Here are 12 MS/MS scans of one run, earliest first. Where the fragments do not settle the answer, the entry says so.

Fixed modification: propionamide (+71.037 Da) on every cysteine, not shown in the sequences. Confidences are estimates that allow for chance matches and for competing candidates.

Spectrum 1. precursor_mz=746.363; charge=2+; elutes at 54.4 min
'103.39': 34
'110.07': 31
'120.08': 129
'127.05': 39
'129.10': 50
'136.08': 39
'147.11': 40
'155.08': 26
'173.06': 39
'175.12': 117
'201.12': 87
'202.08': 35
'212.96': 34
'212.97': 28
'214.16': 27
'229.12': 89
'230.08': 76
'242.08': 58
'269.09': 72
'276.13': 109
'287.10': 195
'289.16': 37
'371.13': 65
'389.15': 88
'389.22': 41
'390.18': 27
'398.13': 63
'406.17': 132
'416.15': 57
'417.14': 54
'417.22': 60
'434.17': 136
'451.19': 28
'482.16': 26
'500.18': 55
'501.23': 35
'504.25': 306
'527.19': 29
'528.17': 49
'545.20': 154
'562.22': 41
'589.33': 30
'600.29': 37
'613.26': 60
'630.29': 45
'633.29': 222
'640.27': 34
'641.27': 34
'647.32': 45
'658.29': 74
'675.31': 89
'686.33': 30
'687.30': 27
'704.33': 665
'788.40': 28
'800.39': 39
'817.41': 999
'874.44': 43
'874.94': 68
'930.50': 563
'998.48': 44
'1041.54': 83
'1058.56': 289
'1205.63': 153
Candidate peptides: {"GN[Deamidated]NFQILAESQNR": "98%"}
Modified residues: deamidation on N2
Chemical formula: C62H98N20O23
Backbone bonds with an ion: 11 of 12
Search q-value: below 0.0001
Source protein: Low-density lipoprotein receptor-related protein 2 (LRP2, F1N6H1)
Measured neutral mass: 1490.711 Da
Order taken from the database: G1-N2
What each peak is:
ion	m/z
Imm-F	120.08
b2	173.06
y1	175.12
internal N[Deamidated]N-CO	202.08
internal N[Deamidated]N	230.08
b3-H2O	269.09
internal FQ	276.13
b3	287.10
y2	289.16
internal FQI	389.22
internal NFQ	390.18
a4	406.17
b4-H2O	416.15
b4-NH3	417.14
y3	417.22
b4	434.17
y4	504.25
b5-NH3	545.20
b5	562.22
y5	633.29
a6	647.32
b6-NH3	658.29
b6	675.31
y6-H2O	686.33
y6-NH3	687.30
y6	704.33
b7	788.40
y7-NH3	800.39
y7	817.41
y8	930.50
y9-NH3	1041.54
y9	1058.56
y10	1205.63

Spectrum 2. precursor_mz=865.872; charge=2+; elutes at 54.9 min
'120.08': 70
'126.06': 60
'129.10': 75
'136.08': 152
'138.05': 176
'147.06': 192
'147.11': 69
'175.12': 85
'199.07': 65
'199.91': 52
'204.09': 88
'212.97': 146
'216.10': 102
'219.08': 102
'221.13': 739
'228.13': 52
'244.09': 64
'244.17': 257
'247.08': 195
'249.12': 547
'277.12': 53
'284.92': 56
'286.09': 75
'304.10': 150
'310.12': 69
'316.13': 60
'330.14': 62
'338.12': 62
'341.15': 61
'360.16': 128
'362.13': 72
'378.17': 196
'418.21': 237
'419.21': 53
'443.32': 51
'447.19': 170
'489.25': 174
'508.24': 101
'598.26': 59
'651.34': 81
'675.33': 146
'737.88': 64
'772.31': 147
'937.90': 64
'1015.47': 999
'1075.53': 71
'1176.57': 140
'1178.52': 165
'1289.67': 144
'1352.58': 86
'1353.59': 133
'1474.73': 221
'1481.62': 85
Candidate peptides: {"TFECYPNEWACPK via the M+1 peak": "99%"}
Modified residues: only the fixed ones
Chemical formula: C78H108N18O23S2
Backbone bonds with an ion: 9 of 12
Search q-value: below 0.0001
Source protein: Low-density lipoprotein receptor-related protein 2 (LRP2, F1N6H1)
Measured neutral mass: 1729.729 Da (M+1 peak)
Order taken from the database: T1-F2, P6-E8
What each peak is:
ion	m/z
Imm-F	120.08
y1-H2O	129.10
Imm-Y	136.08
y1	147.11
internal NE-CO	216.10
a2	221.13
internal NE	244.09
y2	244.17
b2	249.12
internal FE	277.12
internal EC-H2O	286.09
internal EC	304.10
internal CY-CO	310.12
internal EW	316.13
internal CY	338.12
internal PNE	341.15
b3-H2O	360.16
b3	378.17
y3	418.21
y4	489.25
y8^2+	508.24
internal PNEWA	598.26
y5	675.33
internal PNEWAC	772.31
y8	1015.47
y9	1178.52
y10	1352.58
y10 M+1	1353.59
y11	1481.62

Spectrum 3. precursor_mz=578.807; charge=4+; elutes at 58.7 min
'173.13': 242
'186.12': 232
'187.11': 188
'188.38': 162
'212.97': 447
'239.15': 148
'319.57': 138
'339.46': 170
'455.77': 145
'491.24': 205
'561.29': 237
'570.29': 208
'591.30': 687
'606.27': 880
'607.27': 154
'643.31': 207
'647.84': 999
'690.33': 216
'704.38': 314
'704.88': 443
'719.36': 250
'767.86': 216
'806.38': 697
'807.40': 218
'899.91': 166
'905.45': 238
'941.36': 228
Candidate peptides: {"GKAEAADLRPGDIIVSIN[Deamidated]GESAK": "90%"}
Modified residues: deamidation on N18
Chemical formula: C98H166N28O36
Backbone bonds with an ion: 9 of 22
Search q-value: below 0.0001
Source protein: PDZ and LIM domain protein 2 (PDLIM2, Q3T0C8)
Measured neutral mass: 2311.199 Da
Order taken from the database: G1-K2, A3-D7, L8-D12, G19-K23
What each peak is:
ion	m/z
b2	186.12
internal VS	187.11
b3-H2O	239.15
y5	491.24
b12^2+	591.30
y6	606.27
b7	643.31
b13^2+	647.84
b14^2+	704.38
b14^2+ M+1	704.88
y7	719.36
y8	806.38
y9	905.45

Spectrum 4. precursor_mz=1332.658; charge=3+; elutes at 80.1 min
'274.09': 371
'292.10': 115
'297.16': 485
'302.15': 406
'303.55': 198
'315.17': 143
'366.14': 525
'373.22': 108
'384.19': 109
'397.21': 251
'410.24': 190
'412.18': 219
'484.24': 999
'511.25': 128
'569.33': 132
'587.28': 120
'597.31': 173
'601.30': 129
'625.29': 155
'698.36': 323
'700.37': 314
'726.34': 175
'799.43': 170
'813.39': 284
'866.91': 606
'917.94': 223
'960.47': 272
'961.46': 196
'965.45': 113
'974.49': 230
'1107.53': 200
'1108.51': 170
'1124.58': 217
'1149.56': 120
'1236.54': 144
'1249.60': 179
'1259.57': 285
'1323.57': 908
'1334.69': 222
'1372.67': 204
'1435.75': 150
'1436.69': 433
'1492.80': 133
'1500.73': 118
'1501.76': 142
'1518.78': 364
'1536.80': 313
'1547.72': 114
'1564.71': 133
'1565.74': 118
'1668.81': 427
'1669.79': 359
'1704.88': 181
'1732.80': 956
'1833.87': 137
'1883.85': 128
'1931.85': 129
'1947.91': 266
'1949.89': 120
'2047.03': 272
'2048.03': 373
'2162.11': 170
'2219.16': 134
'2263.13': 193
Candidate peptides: {"VMAVDALVTSHPLTTPANEVNTPAQISEM[Oxidation]FDTISYSK via the M+2 peak": "98%"}
Modified residues: oxidation on M29
Chemical formula: C174H277N43O60S2
Backbone bonds with an ion: 24 of 36
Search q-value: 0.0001
Source protein: Aminopeptidase N (ANPEP, P79098)
Measured neutral mass: 3994.952 Da (M+2 peak)
Order taken from the database: V1-A3, V4-A6, S10-H11, P12-L13, P16-A17, N18-E19, P23-A24, E28-M29, Y35-K37
What each peak is:
ion	m/z
internal PAQ	297.16
b3	302.15
internal TPAN	384.19
y3	397.21
internal PAQI	410.24
internal PANE	412.18
y4	484.24
internal PANEV	511.25
b6	587.28
y5	597.31
internal PANEVN	625.29
y6	698.36
b7	700.37
b8	799.43
y7	813.39
y15^2+	866.91
y8	960.47
y17-H2O^2+	965.45
b19^2+	974.49
b11	1124.58
y10	1236.54
y11-CH4SO	1259.57
y11	1323.57
b13	1334.69
b14	1435.75
y12	1436.69
b15-H2O	1518.78
b15	1536.80
y28^2+	1547.72
y13	1564.71
y15-CH4SO	1668.81
b17	1704.88
y15	1732.80
y16	1833.87
y17	1947.91
b20	2047.03
b20 M+1	2048.03

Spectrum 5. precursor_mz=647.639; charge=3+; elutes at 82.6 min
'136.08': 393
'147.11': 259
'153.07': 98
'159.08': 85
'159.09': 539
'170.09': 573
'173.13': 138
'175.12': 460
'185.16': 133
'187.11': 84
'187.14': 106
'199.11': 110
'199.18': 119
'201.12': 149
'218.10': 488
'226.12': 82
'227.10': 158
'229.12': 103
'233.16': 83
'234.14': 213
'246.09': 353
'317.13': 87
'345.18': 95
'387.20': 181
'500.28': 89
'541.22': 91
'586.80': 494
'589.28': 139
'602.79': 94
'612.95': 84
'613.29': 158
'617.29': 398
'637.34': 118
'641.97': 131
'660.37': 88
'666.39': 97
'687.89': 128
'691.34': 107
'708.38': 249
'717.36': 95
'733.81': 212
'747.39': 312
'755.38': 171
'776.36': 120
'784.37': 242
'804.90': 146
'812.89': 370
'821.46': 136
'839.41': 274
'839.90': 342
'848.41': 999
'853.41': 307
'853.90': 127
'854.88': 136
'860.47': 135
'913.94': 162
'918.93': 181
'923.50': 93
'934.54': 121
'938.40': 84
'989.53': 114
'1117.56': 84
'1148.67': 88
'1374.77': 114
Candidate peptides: {"NMADQIIQEISGQIQSK and a calcium ion in place of two protons (+37.947 Da), position not fixed by the fragments": "90%"}
Source protein: Transketolase (TKT, Q6B855)
Measured neutral mass: 1939.895 Da
What each peak is:
ion	m/z
y1	147.11
a2	218.10
y2	234.14
b2	246.09
b3	317.13
y3-NH3	345.18
precursor-NH3^3+	641.97
y6	660.37
y12^2+	691.34
y7	747.39
y13^2+	755.38
y14^2+	812.89
y15-H2O^2+	839.41
y15-NH3^2+	839.90
y15^2+	848.41
y8	860.47
y16^2+	913.94

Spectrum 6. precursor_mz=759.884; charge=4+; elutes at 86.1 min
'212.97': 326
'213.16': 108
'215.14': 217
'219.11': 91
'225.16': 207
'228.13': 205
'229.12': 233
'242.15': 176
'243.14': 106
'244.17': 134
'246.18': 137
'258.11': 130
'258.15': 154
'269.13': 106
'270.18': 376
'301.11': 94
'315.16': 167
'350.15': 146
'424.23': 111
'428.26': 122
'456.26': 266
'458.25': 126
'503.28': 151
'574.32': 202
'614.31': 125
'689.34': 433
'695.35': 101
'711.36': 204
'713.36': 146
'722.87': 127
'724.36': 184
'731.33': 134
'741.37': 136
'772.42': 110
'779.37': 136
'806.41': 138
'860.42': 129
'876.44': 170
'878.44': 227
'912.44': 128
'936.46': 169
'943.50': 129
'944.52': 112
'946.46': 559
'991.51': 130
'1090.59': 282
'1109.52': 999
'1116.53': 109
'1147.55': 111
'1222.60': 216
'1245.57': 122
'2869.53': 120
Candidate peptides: {"GLVWPNGLTLDYEQNLIYWADANLEK via the M+1 peak": "80%", "GLVWPN[Deamidated]GLTLDYEQNLIYWADANLEK": "5%"}
The extra dalton could be deamidation or an isotope peak.
Source protein: Low-density lipoprotein receptor-related protein 2 (LRP2, F1N6H1)
Measured neutral mass: 3035.507 Da (M+1 peak)
What each peak is, assuming the first:
ion	m/z
y4-H2O^2+	243.14
internal ADA	258.11
y2-H2O	258.15
internal PNG	269.13
b3	270.18
internal DAN	301.11
b4	456.26
y4	503.28
y5	574.32
y6	689.34
b7	724.36
y8	946.46
y9	1109.52
y19-H2O^2+	1147.55
y10	1222.60

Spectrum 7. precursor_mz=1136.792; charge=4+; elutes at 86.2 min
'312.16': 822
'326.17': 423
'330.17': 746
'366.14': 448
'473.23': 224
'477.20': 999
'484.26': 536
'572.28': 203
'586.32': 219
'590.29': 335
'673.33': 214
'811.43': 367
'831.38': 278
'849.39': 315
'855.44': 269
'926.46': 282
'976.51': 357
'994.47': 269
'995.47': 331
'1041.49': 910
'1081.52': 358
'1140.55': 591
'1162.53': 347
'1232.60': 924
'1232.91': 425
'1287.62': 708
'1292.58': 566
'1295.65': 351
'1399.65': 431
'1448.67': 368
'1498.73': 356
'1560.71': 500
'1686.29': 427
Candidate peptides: {"DTLM[Oxidation]ITGTPEVTCVVVNVGHDNPEVQFSWFVDDVEVHTAR via the M+1 peak": "45%", "DTLM[Oxidation]ITGTPEVTCVVVN[Deamidated]VGHDNPEVQFSWFVDDVEVHTAR": "15%", "DTLM[Oxidation]ITGTPEVTCVVVNVGHDNPEVQ[Deamidated]FSWFVDDVEVHTAR": "10%", "DTLM[Oxidation]ITGTPEVTCVVVNVGHDN[Deamidated]PEVQFSWFVDDVEVHTAR": "5%"}
Measured neutral mass: 4543.139 Da (M+1 peak)
What each peak is, assuming the first:
ion	m/z
b3-H2O	312.16
internal PEV	326.17
b3	330.17
b4	477.20
y4	484.26
b5-H2O	572.28
b5	590.29
b6-H2O	673.33
y7	811.43
b8-H2O	831.38
b8	849.39
y8	926.46
y9	1041.49
y10	1140.55
y11	1287.62
y22^2+	1292.58
b37^3+	1399.65
y25^2+	1448.67
y13	1560.71

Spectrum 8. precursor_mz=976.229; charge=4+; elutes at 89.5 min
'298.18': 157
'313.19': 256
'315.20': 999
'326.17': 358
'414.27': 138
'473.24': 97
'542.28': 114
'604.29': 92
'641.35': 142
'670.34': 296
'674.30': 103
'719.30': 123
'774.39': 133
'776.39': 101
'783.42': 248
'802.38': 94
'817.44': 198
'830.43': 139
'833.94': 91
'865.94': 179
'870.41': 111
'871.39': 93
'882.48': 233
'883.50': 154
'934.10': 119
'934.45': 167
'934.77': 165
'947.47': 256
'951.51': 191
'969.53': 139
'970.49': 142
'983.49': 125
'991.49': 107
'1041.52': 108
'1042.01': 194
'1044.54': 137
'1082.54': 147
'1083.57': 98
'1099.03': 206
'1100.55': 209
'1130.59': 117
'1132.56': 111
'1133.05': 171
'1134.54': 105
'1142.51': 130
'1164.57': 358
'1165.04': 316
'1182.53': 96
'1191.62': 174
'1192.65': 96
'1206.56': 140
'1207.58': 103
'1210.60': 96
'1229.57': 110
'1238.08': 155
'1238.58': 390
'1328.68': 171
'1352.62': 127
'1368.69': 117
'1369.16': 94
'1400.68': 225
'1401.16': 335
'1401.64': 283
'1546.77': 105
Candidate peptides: {"LQAIEDLVSMPDIFMDTSYAIAM[Oxidation]HFNLSTSQVPAK via the M+2 peak": "98%"}
Modified residues: oxidation on M23
Chemical formula: C173H271N41O55S3
Backbone bonds with an ion: 20 of 34
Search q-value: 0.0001
Source protein: Carnitine O-acetyltransferase (CRAT, Q08DN5)
Measured neutral mass: 3900.887 Da (M+2 peak)
Order taken from the database: L1-A3, I4-D6, P11-I13, T17-S18, A22-M23, N26-L27, S28-Q31, P33-K35
What each peak is:
ion	m/z
y3-NH3	298.18
b3	313.19
y3	315.20
internal PDI	326.17
y4	414.27
internal PDIF	473.24
b6	670.34
internal PDIFMD	719.30
b7	783.42
y8	817.44
y15^2+	830.43
y16-CH4SO^2+	833.94
y16^2+	865.94
b8	882.48
y25^3+	934.10
y17^2+	947.47
b9-H2O	951.51
b9	969.53
y19^2+	1041.52
y10	1044.54
b10-H2O	1082.54
y20^2+	1099.03
b10	1100.55
y21^2+	1164.57
y11	1191.62
y22-NH3^2+	1229.57
y22^2+	1238.08
y22^2+ M+1	1238.58
y12	1328.68
y25^2+	1400.68
y14	1546.77

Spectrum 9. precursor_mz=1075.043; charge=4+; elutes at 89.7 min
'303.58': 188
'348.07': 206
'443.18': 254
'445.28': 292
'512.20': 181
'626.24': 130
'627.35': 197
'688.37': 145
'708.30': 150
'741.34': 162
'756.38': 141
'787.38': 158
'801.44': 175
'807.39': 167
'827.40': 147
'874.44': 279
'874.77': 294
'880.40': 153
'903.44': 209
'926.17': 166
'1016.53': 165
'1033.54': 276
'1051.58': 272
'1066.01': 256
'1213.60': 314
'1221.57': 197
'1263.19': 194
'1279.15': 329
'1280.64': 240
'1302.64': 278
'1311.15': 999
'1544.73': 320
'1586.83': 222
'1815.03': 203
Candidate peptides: {"FLLGNVAGFNPETDSIPVNSM[Oxidation]YVIDQYMLHLLQDLANK via the M+1 peak": "45%", "FLLGNVAGFNPETDSIPVNSMYVIDQYM[Oxidation]LHLLQDLANK via the M+1 peak": "10%"}
Localization is not certain.
Measured neutral mass: 4296.143 Da (M+1 peak)
What each peak is, assuming the first:
ion	m/z
internal PETD	443.18
y4	445.28
b6-NH3	627.35
y6	688.37
internal PVNSM[Oxidation]Y	708.30
y7	801.44
y22^3+	874.44
b10-NH3	1016.53
b10	1033.54
y9	1051.58
y22-CH4SO^2+	1279.15
y22-NH3^2+	1302.64
y22^2+	1311.15
b15-H2O	1544.73
y13	1586.83

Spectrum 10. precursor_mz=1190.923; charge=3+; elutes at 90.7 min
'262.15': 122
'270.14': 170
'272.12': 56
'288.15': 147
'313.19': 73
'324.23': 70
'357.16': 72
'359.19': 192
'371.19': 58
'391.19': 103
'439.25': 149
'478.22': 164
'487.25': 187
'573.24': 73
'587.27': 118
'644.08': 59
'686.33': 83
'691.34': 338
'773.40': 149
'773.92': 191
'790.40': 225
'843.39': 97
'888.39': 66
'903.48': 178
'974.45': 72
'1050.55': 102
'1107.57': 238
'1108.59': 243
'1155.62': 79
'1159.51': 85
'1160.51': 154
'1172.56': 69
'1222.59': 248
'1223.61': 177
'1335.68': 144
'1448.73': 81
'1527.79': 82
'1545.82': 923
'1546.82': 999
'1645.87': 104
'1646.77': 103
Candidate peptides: {"SSLAQPQMMVVSDVGDMFVPLLDGFLVNVSESR via the M+3 peak": "99%"}
Modified residues: none
Chemical formula: C156H251N39O50S3
Backbone bonds with an ion: 17 of 32
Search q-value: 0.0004
Source protein: SEC24 homolog C, COPII coat complex component (SEC24C, E1BIU0)
Measured neutral mass: 3569.747 Da (M+3 peak)
Order taken from the database: S1-L3, P6-M8, S12-V19, P20-L21, N28-V29, S32-R33
What each peak is:
ion	m/z
y2	262.15
b3-H2O	270.14
internal DVG	272.12
b3	288.15
internal LAQ	313.19
internal PLL	324.23
b4	359.19
y3	391.19
internal PLLD	439.25
y4	478.22
b5	487.25
internal PQMMVV	686.33
y6	691.34
y14^2+	773.40
y7	790.40
b8	843.39
y8	903.48
b9	974.45
y9	1050.55
y10	1107.57
b11	1172.56
y11	1222.59
y12	1335.68
y14-H2O	1527.79
y14	1545.82
y14 M+1	1546.82

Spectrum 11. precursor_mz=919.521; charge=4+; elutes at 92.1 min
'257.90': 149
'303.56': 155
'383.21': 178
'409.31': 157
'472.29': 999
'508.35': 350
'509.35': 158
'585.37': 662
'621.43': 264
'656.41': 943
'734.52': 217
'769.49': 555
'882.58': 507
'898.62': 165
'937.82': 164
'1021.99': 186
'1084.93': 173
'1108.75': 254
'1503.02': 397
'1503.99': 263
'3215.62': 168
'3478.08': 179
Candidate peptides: {"LTHTSTMDAQEVETIWTILPAIILILIALPSLR via the M+2 peak": "55%"}
Measured neutral mass: 3674.055 Da (M+2 peak)
What each peak is:
ion	m/z
y4	472.29
internal PAIIL	508.35
y5	585.37
y6	656.41
y7	769.49
y8	882.58
y10	1108.75
y14	1503.02

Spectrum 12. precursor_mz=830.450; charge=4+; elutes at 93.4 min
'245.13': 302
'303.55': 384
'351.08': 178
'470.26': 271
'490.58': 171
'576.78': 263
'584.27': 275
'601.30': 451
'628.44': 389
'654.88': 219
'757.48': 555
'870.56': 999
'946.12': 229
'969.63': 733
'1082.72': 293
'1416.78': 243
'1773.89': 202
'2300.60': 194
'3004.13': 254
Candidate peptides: {"MLENIIDLFNQTIGDAISDMLVIEAILALK via the M+2 peak": "50%", "MLENIIDLFN[Deamidated]QTIGDAISDMLVIEAILALK via the M+1 peak": "5%"}
The extra dalton could be deamidation or an isotope peak.
Measured neutral mass: 3317.771 Da (M+2 peak)
What each peak is, assuming the first:
ion	m/z
b2	245.13
internal LENI	470.26
b5-NH3	584.27
b5	601.30
y6	628.44
y7	757.48
y8	870.56
y9	969.63
y10	1082.72

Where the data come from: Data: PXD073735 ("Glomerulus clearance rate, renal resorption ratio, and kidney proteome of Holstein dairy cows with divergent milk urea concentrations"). Sample: Bos taurus. Sample conditions: strain: German Holstein; material: kidney cortex and medulla; medium: total mixed ration, 15% crude protein. Enzyme used for proteolysis: trypsin. The instrument in this experiment was Q Exactive HF.